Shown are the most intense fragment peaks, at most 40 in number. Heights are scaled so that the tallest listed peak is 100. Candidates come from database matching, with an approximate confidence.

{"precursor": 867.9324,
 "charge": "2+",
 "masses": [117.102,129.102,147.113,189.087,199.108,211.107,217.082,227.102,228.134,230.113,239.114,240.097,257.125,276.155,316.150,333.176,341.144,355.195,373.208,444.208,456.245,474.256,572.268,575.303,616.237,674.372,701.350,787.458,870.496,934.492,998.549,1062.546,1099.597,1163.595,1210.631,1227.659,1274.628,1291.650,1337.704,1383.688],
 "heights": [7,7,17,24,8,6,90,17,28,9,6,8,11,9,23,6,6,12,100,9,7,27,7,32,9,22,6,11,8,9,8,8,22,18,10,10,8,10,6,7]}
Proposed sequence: SEVQQTQM[Oxidation]IVTTPEK
Certainty: very high, 99%
Mods: oxidation on M8
Elemental formula: C72H123N19O28S
Theoretical neutral mass: 1733.8506 Da
Explained intensity: 89%
Bond coverage: 13 of 14
Precursor neutral mass: 1733.850 Da
Peak identities:
mz,ion
129.10,y1-H2O
147.11,y1
189.09,a2
199.11,int. TP
217.08,b2
227.10,int. PE
228.13,int. VQ
230.11,int. QT
257.13,int. QQ
276.16,y2
316.15,b3
355.20,y3-H2O
373.21,y3
444.21,b4
456.25,y4-H2O
474.26,y4
572.27,b5
575.30,y5
674.37,y6
701.35,y12-H2O 2+
787.46,y7
870.50,y8-CH4SO
934.49,y8
998.55,y9-CH4SO
1062.55,y9
1099.60,y10-CH4SO
1163.60,y10
1227.66,y11-CH4SO
1274.63,y11-NH3
1291.65,y11

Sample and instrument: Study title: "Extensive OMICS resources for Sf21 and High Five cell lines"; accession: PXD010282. Species in the dataset: Spodoptera frugiperda and Trichoplusia ni. The digestion used trypsin. These are deconvoluted peaks, so an ion of higher charge, the precursor included, can appear at its 1+ m/z.